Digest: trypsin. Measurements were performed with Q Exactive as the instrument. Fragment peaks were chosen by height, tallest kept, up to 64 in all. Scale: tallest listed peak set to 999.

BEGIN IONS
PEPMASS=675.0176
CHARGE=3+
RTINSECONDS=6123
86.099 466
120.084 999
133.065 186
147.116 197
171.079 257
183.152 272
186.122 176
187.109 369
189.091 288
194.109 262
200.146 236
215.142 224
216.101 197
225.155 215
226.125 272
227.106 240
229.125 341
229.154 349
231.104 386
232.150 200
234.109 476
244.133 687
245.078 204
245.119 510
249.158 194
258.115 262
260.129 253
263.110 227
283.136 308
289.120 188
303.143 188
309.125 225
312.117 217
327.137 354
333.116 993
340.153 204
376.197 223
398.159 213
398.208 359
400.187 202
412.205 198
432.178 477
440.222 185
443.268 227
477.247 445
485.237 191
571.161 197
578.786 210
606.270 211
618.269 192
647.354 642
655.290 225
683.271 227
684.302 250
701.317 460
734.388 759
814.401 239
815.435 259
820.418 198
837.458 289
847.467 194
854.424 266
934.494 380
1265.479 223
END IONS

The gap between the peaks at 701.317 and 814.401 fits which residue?
Gap of 113.084 observed, consistent with residue mass 113.084 for leucine or isoleucine (L/I).

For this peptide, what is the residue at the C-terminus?
R, arginine.

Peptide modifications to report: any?
Nope.

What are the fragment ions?
y3 = 376.197; y4 = 477.247; y6 = 647.354; y7 = 734.388; y8 = 847.467; y9 = 934.494; b2 = 258.115; b6 = 701.317; b7 = 814.401; b3-H2O = 327.137; b4-H2O = 440.222; int NEIQ = 485.237; immonium L/I = 86.099; immonium F = 120.084

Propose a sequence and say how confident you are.
EQSLNEIQFSLSGLTSNR
Confidence in the match: very high, 99%

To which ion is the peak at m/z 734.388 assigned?
m/z 734.388 corresponds to y7, i.e. the last 7 residues (SGLTSNR), charge 1+.

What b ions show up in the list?
b2, b6 and b7.